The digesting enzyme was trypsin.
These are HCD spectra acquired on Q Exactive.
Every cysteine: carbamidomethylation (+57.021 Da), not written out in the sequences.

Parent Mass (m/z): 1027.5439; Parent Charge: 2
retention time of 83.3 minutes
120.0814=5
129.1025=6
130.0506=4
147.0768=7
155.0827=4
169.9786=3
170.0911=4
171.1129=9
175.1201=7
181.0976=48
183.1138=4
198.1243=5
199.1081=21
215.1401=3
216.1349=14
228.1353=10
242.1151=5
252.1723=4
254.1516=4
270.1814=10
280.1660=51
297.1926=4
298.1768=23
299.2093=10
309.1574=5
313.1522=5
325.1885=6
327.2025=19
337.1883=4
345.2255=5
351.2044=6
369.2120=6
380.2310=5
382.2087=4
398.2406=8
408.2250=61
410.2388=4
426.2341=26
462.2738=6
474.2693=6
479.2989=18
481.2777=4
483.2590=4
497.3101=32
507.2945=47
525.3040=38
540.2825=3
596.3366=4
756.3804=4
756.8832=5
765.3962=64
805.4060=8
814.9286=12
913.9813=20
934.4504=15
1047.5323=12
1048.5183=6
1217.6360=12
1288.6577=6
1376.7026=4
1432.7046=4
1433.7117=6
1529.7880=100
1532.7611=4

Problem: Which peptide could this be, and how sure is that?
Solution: AGVPTVPGSAGLIETTEEAVR
ID confidence: 0.99
Close rivals: none in contention

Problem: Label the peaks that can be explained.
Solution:
y1+: 175.1201
y3+: 345.2255
y4+: 474.2693
y7+: 805.4060
y8+: 934.4504
y9+: 1047.5323
y11+: 1217.6360
y15+: 1529.7880
y15++: 765.3962
y16++: 814.9286
y18++: 913.9813
b3+: 228.1353
b4+: 325.1885
b5+: 426.2341
b6+: 525.3040
y15-NH3++: 756.8832
b5-H2O+: 408.2250
b6-H2O+: 507.2945
a4+: 297.1926
a5+: 398.2406
a6+: 497.3101
int. PG: 155.0827
int. GL: 171.1129
int. PT-H2O: 181.0976
int. PT: 199.1081
int. PGS: 242.1151
int. GVP: 254.1516
int. VPT-H2O: 280.1660
int. VPT: 298.1768
int. PGSA: 313.1522
int. PGSAGL: 483.2590

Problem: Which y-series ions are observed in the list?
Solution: y1, y3, y4, y7, y8, y9, y11, y15, y16 and y18.

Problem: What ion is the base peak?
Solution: Peak at m/z 1529.7880, assigned y15+: the last 15 residues (PGSAGLIETTEEAVR), charge 1+.

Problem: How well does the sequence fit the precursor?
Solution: Computed m/z 1027.5419, giving +2.0 ppm error.

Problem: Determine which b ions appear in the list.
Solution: b3, b4, b5 and b6.